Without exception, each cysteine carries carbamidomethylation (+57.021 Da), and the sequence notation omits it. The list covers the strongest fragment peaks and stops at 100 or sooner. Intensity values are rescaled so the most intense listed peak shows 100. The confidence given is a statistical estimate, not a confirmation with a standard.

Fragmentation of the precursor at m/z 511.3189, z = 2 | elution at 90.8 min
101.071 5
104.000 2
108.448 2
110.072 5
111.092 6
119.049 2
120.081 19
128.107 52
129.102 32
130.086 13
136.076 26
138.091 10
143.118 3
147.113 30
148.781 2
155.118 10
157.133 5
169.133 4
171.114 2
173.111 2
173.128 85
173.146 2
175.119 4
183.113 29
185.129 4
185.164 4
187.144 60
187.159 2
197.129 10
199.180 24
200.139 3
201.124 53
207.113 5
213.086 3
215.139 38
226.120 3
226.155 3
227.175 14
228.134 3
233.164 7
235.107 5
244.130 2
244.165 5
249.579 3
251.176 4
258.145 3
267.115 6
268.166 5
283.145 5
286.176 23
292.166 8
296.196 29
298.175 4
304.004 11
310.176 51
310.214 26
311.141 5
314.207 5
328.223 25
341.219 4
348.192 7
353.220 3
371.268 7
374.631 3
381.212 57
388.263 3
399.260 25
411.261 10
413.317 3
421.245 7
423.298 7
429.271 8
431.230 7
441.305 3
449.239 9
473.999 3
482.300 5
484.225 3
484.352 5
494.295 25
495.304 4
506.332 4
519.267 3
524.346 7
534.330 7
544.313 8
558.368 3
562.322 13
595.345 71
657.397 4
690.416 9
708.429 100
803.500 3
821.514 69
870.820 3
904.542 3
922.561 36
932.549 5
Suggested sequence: VTILTIAYK (0.99)
Molecular formula: C49H84N10O13 | Bond coverage: 8 of 8 | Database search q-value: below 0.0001 | Observed mass: 1020.623 Da | Residues the ladder does not order: none
Fragment assignments:
ion	m/z
y1-H2O	129.102
y1-NH3	130.086
immonium Y	136.076
y1	147.113
int. IA-CO	157.133
a2	173.128
b2-H2O	183.113
int. IA	185.129
int. TI-CO	187.144
int. TI-H2O	197.129
int. IL-CO	199.180
b2	201.124
int. AY-CO	207.113
int. TI	215.139
int. IL	227.175
int. AY	235.107
int. TIA-H2O	268.166
int. TIA	286.176
y2-H2O	292.166
b3-H2O	296.196
y5(2+)	298.175
y2	310.176
int. TIL-H2O	310.214
b3	314.207
int. TIL	328.223
int. IAY	348.192
y3	381.212
int. LTIA	399.260
y7(2+)	411.261
int. TILT	429.271
int. ILTI	441.305
int. TIAY	449.239
y4	494.295
y5	595.345
y6-H2O	690.416
y6	708.429
y7-H2O	803.500
y7	821.514
y8-H2O	904.542
y8	922.561

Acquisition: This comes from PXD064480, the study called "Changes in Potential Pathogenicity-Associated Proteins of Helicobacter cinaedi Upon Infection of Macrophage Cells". Sample origin: Helicobacter cinaedi CCUG 18818 = ATCC BAA-847. The sample: strain: ATCC BAA-847. Protein digestion was performed with trypsin. The data come from Q Exactive HF.